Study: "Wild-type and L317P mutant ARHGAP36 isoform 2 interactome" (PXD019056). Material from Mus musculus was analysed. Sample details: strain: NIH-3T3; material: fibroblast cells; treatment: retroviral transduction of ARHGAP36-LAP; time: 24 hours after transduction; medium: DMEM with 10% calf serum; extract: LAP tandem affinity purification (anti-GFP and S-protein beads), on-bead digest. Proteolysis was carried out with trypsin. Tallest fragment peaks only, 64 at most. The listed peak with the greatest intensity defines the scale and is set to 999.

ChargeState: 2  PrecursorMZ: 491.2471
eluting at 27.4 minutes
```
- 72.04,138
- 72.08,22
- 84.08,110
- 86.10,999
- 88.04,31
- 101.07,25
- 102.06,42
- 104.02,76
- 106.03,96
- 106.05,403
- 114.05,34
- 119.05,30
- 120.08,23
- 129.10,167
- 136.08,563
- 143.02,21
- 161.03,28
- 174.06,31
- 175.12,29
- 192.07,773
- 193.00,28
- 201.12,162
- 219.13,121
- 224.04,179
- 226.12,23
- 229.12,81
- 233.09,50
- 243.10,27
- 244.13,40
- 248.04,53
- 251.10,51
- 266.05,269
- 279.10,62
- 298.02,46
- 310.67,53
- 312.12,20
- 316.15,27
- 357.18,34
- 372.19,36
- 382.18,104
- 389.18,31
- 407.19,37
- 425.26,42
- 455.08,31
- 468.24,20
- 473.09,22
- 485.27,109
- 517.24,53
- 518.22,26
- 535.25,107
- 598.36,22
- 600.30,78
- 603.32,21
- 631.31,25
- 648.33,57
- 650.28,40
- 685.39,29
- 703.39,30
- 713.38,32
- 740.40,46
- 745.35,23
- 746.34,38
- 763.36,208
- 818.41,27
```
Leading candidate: YDKQIDLS
Confidence in the match: high, 99%
Mass error: -1.9 ppm
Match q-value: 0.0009
Source protein: Mesencephalic astrocyte-derived neurotrophic factor (Manf, Q9CXI5)
Peptide ends: one end was not made by the enzyme
Explained peaks: 84.08 -> immonium K-NH3; 86.10 -> immonium L/I; 88.04 -> y1-H2O; 101.07 -> immonium Q; 106.05 -> y1; 136.08 -> immonium Y; 201.12 -> y2-H2O; 219.13 -> y2; 229.12 -> internal ID; 244.13 -> internal DK; 251.10 -> a2; 279.10 -> b2; 316.15 -> y3-H2O; 357.18 -> internal QID; 372.19 -> internal DKQ; 382.18 -> b6²⁺; 389.18 -> b3-H2O; 407.19 -> b3; 485.27 -> internal DKQI; 517.24 -> b4-H2O; 518.22 -> b4-NH3; 535.25 -> b4; 631.31 -> b5-NH3; 648.33 -> b5; 685.39 -> y6-H2O; 703.39 -> y6; 745.35 -> b6-H2O; 746.34 -> b6-NH3; 763.36 -> b6; 818.41 -> y7